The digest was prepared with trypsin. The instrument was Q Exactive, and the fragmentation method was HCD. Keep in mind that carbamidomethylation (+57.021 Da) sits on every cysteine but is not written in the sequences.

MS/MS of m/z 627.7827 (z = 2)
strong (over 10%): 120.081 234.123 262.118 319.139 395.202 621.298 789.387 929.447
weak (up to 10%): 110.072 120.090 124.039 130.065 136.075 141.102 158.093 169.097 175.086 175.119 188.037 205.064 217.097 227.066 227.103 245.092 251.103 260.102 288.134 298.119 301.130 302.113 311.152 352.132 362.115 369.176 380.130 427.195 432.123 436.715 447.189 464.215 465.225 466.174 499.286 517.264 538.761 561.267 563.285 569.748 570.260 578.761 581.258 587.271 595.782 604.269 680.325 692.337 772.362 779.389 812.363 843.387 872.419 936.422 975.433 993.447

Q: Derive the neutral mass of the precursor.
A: With 1.00728 as the proton mass, (m/z − 1.00728) × 2 = 1253.551 Da.

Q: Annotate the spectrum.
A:
y1 +R	175.119
y3 +GY	395.202
y5 +PE	621.298
y5^2+	311.152
y6 +A	692.337
y7 +P	789.387
y8 +M(ox)	936.422
y9 +G	993.447
b2 +NF	262.118
b3 +G	319.139
b4 +M(ox)	466.174
y1-NH3	158.093
y5-NH3	604.269
y7-NH3	772.362
y8-CH4SO	872.419
y9-CH4SO	929.447
y9-H2O	975.433
b2-NH3	245.092
b3-H2O	301.130
b3-NH3	302.113
a2	234.123
prec-CH4SO^2+	595.782
internal-PA-CO	141.102
internal-PA	169.097
internal-GM(ox)	205.064
internal-PE	227.103
internal-FGM(ox)	352.132
internal-PEGY	447.189
immonium F	120.081
immonium Y	136.075

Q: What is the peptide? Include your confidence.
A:
1. NFGM(ox)PAPEGYR (0.99)

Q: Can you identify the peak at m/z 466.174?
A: m/z 466.174 is due to b4, that is, the first 4 residues (NFGM), charge 1+.

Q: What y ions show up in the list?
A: y1, y3, y5, y6, y7, y8 and y9.